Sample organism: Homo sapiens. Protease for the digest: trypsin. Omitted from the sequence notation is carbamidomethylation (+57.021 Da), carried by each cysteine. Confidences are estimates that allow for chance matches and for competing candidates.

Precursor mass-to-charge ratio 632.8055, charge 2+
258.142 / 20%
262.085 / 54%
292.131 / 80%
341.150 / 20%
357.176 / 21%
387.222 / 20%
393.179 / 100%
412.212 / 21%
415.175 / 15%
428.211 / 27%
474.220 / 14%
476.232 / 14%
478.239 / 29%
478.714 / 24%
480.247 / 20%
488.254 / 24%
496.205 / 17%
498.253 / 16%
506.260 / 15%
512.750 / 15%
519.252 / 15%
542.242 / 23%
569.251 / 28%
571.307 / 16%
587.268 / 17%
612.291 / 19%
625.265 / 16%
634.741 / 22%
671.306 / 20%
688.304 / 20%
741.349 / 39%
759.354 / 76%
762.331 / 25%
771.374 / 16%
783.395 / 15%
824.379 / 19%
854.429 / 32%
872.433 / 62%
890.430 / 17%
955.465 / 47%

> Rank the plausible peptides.
1. VGEATETALTCL - 0.99

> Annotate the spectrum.
258.142 a3, 262.085 internal-TC, 292.131 y2, 357.176 b4, 387.222 internal-TALT, 393.179 y3, 488.254 y4-H2O, 506.260 y4, 569.251 b6-H2O, 587.268 b6, 688.304 b7, 741.349 b8-H2O, 759.354 b8, 854.429 b9-H2O, 872.433 b9, 890.430 y8-H2O, 955.465 b10-H2O

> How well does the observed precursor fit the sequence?
Against the calculated m/z of 632.8081, the error is -4.1 ppm.

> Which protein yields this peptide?
Sarcoplasmic/endoplasmic reticulum calcium ATPase 2 (ATP2A2, P16615), residues 437 to 448; number of other genes with the same peptide: 1.